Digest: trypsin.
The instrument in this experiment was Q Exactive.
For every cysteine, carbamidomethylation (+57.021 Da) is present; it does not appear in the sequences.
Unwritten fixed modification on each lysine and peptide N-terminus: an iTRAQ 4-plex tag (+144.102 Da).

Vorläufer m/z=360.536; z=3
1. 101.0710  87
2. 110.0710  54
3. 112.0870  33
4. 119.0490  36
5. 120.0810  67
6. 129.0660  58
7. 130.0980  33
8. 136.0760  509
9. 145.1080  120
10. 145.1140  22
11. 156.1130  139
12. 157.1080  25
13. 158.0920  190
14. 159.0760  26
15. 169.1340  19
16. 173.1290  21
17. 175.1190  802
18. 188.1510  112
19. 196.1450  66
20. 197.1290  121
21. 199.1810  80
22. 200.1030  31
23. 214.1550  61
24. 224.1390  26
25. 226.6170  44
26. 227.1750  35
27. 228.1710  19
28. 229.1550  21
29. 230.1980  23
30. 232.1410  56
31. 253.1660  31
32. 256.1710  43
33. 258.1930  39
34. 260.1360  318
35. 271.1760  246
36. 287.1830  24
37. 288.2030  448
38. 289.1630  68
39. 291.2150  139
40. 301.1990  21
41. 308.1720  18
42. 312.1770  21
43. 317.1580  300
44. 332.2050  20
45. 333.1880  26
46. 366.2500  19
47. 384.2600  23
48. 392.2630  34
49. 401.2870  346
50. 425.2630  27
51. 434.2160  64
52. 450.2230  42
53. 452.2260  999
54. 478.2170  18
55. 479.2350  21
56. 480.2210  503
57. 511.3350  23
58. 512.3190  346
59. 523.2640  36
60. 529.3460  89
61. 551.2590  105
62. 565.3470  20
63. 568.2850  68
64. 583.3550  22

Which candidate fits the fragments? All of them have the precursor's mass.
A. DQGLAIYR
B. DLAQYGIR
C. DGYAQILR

DGYAQILR (C). How many b and y ions does each candidate match? 2 for A, 3 for B and 8 for C.

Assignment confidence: 99%
Interpreted peaks: 452.2260 a3; 175.1190 y1; 136.0760 imm(Y); 480.2210 b3; 288.2030 y2; 401.2870 y3; 512.3190 y4-NH3; 260.1360 b1; 317.1580 b2; 271.1760 y2-NH3; 158.0920 y1-NH3; 145.1080 tag ion; 551.2590 b4; 529.3460 y4; 101.0710 imm(Q); 199.1810 internal IL-CO; 289.1630 a2; 232.1410 a1; 523.2640 a4; 227.1750 internal IL; 112.0870 imm(R-NH3); 200.1030 internal AQ; 157.1080 y1-H2O; 384.2600 y3-NH3; 511.3350 y4-H2O; 583.3550 y5-NH3